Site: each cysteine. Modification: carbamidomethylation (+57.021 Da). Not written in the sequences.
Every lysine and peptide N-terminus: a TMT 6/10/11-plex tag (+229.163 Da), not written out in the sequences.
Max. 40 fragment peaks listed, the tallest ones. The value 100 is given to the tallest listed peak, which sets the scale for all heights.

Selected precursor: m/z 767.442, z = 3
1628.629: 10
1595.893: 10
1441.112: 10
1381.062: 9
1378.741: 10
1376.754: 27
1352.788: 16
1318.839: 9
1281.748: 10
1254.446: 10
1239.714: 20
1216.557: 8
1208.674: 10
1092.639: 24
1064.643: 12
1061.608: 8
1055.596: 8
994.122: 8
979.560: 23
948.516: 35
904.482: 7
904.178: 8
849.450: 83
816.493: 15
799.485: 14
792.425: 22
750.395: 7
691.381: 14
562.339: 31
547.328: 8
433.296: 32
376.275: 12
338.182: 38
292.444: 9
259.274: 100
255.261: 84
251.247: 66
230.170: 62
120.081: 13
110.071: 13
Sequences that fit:
- KNDYLFLVGTEEGK [99%]
PTMs: only the fixed ones
Formula: C97[13C]12H173N20[15N]3O30
Theoretical neutral mass: 2299.3032 Da
Share of listed intensity explained: 47%
Cleavages seen: 11 of 13
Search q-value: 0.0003
From protein: Dynein intermediate chain 1, axonemal (MGAL_10B006669, A0A8B6GJK9)
Protein positions: 501-514
Ions assigned: 120.081 = immonium F, 230.170 = cleaved tag, 376.275 = y(1), 433.296 = y(2), 562.339 = y(3), 691.381 = y(4), 792.425 = y(5), 816.493 = b(3), 849.450 = y(6), 948.516 = y(7), 979.560 = b(4), 1061.608 = y(8), 1064.643 = a(5), 1092.639 = b(5), 1208.674 = y(9), 1239.714 = b(6), 1352.788 = b(7)

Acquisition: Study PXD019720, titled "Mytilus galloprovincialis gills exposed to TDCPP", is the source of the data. Material from Mytilus galloprovincialis was analysed. Experimental condition: run type: fraction series; material: gills; mixed conditions: control, solvent control (acetone) and TDCPP 10 µg/L at 7 and 28 days; extract: high pH reversed-phase peptide fraction; fraction: fraction 5. For digestion, trypsin was used. Spectra from LTQ Orbitrap Elite.